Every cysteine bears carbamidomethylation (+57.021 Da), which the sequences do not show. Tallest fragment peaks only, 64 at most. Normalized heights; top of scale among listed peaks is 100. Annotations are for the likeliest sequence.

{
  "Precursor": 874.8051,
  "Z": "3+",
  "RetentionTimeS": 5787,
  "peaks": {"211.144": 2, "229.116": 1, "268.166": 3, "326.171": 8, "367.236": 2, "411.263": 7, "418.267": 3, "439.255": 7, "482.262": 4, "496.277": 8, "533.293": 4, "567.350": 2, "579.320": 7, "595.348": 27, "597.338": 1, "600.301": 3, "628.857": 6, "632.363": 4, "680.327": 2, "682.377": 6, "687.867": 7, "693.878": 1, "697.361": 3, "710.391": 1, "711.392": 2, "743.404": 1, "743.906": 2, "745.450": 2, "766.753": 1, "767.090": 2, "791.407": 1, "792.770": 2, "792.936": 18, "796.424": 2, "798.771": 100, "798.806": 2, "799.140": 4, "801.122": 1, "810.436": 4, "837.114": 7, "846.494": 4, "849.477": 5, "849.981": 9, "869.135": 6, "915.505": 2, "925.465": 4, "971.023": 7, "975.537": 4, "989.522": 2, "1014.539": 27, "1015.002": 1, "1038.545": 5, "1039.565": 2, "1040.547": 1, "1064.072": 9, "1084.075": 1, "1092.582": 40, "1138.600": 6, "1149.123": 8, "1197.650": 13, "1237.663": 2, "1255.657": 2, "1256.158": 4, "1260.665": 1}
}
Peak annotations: no ion series assigned
Possible identities: no peptide assigned

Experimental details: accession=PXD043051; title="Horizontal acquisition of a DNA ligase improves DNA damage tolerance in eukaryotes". Biological source: Adineta vaga. The sample: material: whole animal soluble protein extract. Protease for the digest: trypsin. MS used: timsTOF Pro.